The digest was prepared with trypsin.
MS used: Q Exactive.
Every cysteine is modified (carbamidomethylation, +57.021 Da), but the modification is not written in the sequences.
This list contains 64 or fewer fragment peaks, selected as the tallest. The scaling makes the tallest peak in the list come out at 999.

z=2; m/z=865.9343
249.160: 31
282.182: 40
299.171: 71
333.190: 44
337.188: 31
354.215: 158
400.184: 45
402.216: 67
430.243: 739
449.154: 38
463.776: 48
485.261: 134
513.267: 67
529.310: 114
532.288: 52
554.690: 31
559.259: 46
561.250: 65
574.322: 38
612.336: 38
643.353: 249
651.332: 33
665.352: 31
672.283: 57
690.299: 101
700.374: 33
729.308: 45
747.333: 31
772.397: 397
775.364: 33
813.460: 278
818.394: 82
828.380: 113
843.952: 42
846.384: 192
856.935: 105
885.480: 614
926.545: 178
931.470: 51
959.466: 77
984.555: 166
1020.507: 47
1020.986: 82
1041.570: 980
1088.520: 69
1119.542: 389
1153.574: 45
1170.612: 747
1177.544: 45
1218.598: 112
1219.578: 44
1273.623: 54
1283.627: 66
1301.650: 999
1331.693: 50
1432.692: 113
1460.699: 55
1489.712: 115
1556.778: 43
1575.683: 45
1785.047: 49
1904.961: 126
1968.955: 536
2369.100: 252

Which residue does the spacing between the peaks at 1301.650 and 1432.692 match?
The interval measures 131.042 and matches methionine (M), residue mass 131.040.

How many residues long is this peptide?
A total of 17 residues.

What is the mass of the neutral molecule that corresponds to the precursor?
M = (m/z − 1.00728) × 2 = 1729.854 Da.

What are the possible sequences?
AGLGMMEGVLENVPSAR
Estimated probability: 99%

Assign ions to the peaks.
y12: 1301.650
y10: 1041.570
y11: 1170.612
y4: 430.243
y8: 885.480
y7: 772.397
y6: 643.353
b9: 846.384
y9: 984.555
y14: 1489.712
y5: 529.310
y13: 1432.692
b9-H2O: 828.380
prec-H2O 2+: 856.935
b7: 690.299
a9: 818.394
b10: 959.466
b4: 299.171
b11: 1088.520
b13-H2O: 1283.627
b6: 561.250
b7-H2O: 672.283
a10: 931.470
y11-NH3: 1153.574
b8-H2O: 729.308
y3: 333.190
internal GMME: 449.154
y12 2+: 651.332

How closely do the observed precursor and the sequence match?
Taking 865.9318 as the calculated m/z, the error equals +2.8 ppm.